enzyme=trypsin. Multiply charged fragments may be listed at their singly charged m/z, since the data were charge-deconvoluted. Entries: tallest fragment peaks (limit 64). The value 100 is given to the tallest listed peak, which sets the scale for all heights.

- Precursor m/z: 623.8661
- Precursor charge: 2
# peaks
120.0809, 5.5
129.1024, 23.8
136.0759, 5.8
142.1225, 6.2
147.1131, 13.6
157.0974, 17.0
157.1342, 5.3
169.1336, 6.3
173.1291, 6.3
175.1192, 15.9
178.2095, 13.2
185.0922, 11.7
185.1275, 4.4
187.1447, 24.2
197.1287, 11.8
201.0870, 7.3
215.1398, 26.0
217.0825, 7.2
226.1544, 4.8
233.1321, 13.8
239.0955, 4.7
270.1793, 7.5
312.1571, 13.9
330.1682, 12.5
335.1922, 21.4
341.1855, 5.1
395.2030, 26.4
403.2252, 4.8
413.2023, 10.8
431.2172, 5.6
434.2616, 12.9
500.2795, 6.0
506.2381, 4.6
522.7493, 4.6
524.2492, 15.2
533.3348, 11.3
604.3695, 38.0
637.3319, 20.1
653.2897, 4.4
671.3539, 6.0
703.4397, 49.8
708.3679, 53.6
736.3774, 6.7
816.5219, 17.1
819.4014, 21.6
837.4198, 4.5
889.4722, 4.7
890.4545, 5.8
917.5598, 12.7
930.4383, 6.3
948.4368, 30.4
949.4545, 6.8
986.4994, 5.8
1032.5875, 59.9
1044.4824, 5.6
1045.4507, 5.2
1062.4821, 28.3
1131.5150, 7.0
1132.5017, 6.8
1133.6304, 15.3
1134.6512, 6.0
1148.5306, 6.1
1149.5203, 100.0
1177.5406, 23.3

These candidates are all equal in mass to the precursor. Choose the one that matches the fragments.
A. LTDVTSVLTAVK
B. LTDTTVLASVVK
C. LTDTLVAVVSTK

Candidate C. Ion types: b and y; matched: 6 for A, 8 for B and 13 for C.

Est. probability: 0.99
What each peak is: y1-H2O (129.10); y1 (147.11); a2 (187.14); b2-H2O (197.13); b2 (215.14); b3-H2O (312.16); b3 (330.17); y3 (335.19); b4-H2O (413.20); b4 (431.22); y4 (434.26); y5 (533.33); y6 (604.37); y7 (703.44); y8 (816.52); y9 (917.56); y10 (1032.59); y11 (1133.63)